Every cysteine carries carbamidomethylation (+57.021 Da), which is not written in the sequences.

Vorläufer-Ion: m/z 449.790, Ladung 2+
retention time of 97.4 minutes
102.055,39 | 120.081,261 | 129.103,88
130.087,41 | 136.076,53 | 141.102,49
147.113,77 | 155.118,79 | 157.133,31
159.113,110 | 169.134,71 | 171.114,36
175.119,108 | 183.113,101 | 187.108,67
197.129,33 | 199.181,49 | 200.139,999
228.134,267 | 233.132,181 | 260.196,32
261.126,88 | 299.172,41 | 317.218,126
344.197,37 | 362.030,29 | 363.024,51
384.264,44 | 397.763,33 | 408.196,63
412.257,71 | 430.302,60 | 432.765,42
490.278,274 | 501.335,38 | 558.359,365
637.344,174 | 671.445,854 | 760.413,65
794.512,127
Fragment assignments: 147.113 (y1 +K), 260.196 (y2 +L), 317.218 (y3 +G), 430.302 (y4 +L), 501.335 (y5 +A), 558.359 (y6 +G), 671.445 (y7 +L), 228.134 (b2 +NI), 129.103 (y1-H2O), 130.087 (y1-NH3), 200.139 (a2), 171.114 (internal-LG), 299.172 (internal-GALG)
Plausible peptides: {"NILGALGLK": "99%"}
Modified residues: none
Elemental formula: C41H75N11O11
Matched intensity: 56%
Backbone bonds with an ion: 7 of 8
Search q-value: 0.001
Order not fixed by the main ion series: N1-I2

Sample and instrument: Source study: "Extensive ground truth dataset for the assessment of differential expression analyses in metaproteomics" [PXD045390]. Proteolysis: trypsin. The measurements used Orbitrap Exploris 480 as the mass spectrometer and HCD for fragmentation.